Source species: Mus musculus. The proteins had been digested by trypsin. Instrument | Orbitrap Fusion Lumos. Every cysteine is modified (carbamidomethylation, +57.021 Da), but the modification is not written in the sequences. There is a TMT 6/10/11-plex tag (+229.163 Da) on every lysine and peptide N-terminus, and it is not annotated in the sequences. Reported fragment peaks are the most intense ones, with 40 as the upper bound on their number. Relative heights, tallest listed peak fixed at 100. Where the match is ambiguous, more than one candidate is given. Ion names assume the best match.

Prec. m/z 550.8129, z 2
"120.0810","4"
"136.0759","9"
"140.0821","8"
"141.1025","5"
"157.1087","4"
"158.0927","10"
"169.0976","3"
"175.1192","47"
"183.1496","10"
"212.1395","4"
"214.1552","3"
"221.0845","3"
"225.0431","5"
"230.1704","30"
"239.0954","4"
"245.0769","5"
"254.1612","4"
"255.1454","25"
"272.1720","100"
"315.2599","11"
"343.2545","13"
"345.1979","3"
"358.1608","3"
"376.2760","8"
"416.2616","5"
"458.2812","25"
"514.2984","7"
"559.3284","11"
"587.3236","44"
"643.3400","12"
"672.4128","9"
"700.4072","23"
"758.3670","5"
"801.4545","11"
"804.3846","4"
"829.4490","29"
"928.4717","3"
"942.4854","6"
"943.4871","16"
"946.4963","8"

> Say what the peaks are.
{"y1 +R": 175.1192, "y2 +P": 272.1720, "y4 +LE": 514.2984, "y5 +E": 643.3400, "y6 +D": 758.3670, "b1 +I": 343.2545, "b2 +D": 458.2812, "b3 +E": 587.3236, "b4 +L": 700.4072, "b5 +E": 829.4490, "y1-H2O": 157.1087, "y1-NH3": 158.0927, "y2-H2O": 254.1612, "y2-NH3": 255.1454, "a1": 315.2599, "a3": 559.3284, "a4": 672.4128, "a5": 801.4545, "int(DE)": 245.0769, "int(DEL)": 358.1608, "cleaved tag": 230.1704}

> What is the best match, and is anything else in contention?
IDELEPR, probability 99%

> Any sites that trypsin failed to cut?
Zero missed sites.

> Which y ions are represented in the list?
y1, y2, y4, y5 and y6.